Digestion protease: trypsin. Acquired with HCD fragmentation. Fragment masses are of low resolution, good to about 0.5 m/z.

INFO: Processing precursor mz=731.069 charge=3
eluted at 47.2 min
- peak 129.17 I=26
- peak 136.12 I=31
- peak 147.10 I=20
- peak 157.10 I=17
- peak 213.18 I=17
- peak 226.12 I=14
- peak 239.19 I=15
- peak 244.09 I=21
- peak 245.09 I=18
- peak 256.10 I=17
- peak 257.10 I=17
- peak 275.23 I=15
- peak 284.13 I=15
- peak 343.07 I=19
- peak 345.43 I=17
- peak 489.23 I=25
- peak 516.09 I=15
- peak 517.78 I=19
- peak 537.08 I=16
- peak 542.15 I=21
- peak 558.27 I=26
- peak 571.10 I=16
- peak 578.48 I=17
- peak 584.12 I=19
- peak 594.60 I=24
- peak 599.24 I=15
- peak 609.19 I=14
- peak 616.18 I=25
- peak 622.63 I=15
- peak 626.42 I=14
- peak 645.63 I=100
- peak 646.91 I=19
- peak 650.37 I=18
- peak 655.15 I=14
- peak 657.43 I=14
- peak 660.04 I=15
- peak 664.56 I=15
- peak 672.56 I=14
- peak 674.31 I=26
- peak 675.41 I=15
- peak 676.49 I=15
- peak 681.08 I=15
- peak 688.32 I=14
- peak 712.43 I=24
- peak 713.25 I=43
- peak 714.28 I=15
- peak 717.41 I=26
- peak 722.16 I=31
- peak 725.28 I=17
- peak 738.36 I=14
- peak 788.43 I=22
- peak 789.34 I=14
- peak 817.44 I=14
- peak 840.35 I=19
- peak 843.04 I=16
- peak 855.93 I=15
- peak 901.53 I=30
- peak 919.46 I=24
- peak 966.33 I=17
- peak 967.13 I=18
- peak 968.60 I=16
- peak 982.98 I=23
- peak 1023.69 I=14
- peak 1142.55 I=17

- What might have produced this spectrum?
  LNREAQQYSEALASTRILK (prob. 0.99)

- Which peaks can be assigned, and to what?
  136.12 (imm Y), 147.10 (y1+), 257.10 (b4++), 645.63 (b11++), 712.43 (b6+), 717.41 (y6+), 725.28 (p-H2O+++), 738.36 (b13++), 788.43 (y7+), 789.34 (y7+ isotope), 840.35 (b7+), 901.53 (y8+), 982.98 (y17++)

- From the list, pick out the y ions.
  y1, y6, y7, y8 and y17.

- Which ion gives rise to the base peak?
  At m/z 645.63 the ion is b11++, which denotes the first 11 residues (LNREAQQYSEA), charge 2+.